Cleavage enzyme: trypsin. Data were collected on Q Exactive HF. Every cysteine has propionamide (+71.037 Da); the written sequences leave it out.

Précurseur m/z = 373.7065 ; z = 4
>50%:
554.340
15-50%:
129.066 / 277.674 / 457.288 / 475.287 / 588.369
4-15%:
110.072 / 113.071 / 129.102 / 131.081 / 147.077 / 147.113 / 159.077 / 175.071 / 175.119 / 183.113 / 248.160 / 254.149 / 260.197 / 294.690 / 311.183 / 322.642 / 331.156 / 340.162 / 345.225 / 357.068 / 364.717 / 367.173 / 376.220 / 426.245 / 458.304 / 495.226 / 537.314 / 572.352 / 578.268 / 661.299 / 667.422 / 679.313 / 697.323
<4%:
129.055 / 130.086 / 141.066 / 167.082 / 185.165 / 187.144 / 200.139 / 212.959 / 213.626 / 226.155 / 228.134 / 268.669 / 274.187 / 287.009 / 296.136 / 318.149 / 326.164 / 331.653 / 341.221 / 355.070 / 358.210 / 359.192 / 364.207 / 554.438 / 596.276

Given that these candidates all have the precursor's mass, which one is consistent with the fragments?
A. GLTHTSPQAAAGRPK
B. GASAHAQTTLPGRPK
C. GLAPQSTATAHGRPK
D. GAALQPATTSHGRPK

Choice B, GASAHAQTTLPGRPK. Matches (b and y ions) = 2 for A, 8 for B, 2 for C and 3 for D.

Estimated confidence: 98%
Peak annotations: {"110.07": "immonium H", "129.07": "b2", "129.10": "y1-H2O", "130.09": "y1-NH3", "131.08": "internal AS-CO", "141.07": "internal AS-H2O", "147.11": "y1", "159.08": "internal AS", "226.16": "y2-H2O", "277.67": "y5++", "296.14": "internal SAH", "311.18": "internal PGR", "367.17": "internal ASAH", "426.25": "y12+++", "457.29": "y4", "495.23": "b6", "537.31": "y5-NH3", "554.34": "y5", "667.42": "y6"}